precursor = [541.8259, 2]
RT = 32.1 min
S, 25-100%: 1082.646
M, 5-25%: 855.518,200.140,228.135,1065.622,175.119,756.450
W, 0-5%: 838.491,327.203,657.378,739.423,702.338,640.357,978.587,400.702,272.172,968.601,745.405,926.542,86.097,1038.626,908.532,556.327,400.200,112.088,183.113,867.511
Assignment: NIVVTQPRR, 99%
Elemental formula: C46H83N17O13
Error: +1.5 ppm
Intensity explained: 87%
Peak identities:
ion	m/z
p+	1082.646
y7+	855.518
a2+	200.140
b2+	228.135
y1+	175.119
y6+	756.450
y7-NH3+	838.491
b3+	327.203
y5+	657.378
y6-NH3+	739.423
y5-NH3+	640.357
y8+	968.601
imm. L/I	86.097
b8+	908.532
y4+	556.327
imm. R-NH3	112.088

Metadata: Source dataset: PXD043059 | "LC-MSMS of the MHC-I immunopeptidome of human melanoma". The sample under study is from Homo sapiens. Sample conditions: extract: MHC class I immunoprecipitated peptides. Proteolytic digestion was not part of the sample preparation. Instrument | orbitrap.